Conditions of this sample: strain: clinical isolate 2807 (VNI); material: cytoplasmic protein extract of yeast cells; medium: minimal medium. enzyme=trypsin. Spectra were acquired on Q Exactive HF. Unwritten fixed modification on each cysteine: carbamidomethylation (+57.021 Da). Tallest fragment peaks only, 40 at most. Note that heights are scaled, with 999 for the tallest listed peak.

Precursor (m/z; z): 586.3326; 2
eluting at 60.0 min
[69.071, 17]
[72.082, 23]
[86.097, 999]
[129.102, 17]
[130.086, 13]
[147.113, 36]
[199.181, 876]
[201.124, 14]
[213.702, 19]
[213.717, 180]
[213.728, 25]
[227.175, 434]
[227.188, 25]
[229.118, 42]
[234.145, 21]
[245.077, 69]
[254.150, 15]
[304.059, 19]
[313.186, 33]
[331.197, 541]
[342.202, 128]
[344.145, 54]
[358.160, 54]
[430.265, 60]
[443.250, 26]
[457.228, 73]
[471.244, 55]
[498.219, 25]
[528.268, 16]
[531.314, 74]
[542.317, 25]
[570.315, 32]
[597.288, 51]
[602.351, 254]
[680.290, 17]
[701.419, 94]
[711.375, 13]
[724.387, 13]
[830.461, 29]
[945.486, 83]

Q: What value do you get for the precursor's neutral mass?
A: 1170.651 Da, calculated as (m/z − 1.00728) × 2.

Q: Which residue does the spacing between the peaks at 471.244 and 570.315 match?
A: The spacing comes out at 99.071. That corresponds to valine (V), residue mass 99.068.

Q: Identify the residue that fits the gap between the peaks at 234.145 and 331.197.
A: A residue mass of 97.053, that of proline (P), matches the observed gap of 97.052.

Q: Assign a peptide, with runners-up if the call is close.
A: ILDEVATVPSK
Confidence in the match: very high

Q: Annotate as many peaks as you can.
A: 147.11 (y1) | 234.15 (y2) | 331.20 (y3) | 430.27 (y4) | 531.31 (y5) | 602.35 (y6) | 701.42 (y7) | 830.46 (y8) | 945.49 (y9) | 227.18 (b2) | 342.20 (b3) | 471.24 (b4) | 570.32 (b5) | 129.10 (y1-H2O) | 130.09 (y1-NH3) | 313.19 (y3-H2O) | 724.39 (b7-H2O) | 199.18 (a2) | 443.25 (a4) | 542.32 (a5) | 201.12 (internal TV) | 229.12 (internal LD) | 245.08 (internal DE) | 344.15 (internal DEV) | 358.16 (internal LDE) | 457.23 (internal LDEV) | 72.08 (imm(V)) | 86.10 (imm(L/I))

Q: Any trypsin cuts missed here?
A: None.

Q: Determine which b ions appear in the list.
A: b2, b3, b4 and b5.

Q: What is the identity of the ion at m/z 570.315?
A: That peak, m/z 570.315, is b5: the first 5 residues (ILDEV), charge 1+.